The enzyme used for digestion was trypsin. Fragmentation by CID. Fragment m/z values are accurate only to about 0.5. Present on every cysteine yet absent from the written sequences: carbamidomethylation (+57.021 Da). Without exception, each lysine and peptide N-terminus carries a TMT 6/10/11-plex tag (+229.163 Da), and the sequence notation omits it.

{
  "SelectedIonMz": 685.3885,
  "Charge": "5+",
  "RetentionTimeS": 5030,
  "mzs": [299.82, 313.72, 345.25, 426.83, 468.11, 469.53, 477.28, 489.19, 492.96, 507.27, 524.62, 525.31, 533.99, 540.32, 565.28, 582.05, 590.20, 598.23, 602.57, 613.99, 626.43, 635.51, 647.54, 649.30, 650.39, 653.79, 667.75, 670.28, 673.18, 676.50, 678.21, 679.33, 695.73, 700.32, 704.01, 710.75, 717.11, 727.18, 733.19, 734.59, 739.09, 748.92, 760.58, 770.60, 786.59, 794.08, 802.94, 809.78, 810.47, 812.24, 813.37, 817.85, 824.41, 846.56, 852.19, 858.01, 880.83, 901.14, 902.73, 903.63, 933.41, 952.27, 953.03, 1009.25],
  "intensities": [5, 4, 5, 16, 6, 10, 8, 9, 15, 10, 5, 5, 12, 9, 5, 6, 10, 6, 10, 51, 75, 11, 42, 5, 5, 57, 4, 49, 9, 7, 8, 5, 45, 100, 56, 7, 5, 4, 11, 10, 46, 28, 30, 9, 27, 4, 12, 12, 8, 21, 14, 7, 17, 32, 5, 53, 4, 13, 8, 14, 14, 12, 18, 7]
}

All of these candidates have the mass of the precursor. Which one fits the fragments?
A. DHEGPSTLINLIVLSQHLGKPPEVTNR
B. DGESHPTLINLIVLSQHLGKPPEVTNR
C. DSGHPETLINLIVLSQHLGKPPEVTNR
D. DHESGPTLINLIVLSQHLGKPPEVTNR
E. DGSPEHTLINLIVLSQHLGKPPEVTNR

C fits best. The matched b and y ions number 33 for A, 33 for B, 37 for C, 33 for D and 33 for E.

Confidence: firm
Labelled peaks: 313.72 b4^2, 345.25 b1, 426.83 b6^2, 477.28 b7^2, 489.19 y4 or b3, 590.20 b9^2, 598.23 a4, 602.57 y14^3, 613.99 y9^2, 635.51 y15^3, 647.54 b10^2, 670.28 y10^2, 673.18 y16^3, 704.01 b11^2, 733.19 b18^3, 739.09 y11^2, 748.92 y18^3, 760.58 b12^2, 786.59 y19^3, 802.94 y12^2, 809.78 b13^2, 812.24 y7, 813.37 y7 M+1, 824.41 y20^3 or a6, 846.56 y13^2, 852.19 b6, 933.41 y23^3, 952.27 y15^2, 1009.25 y16^2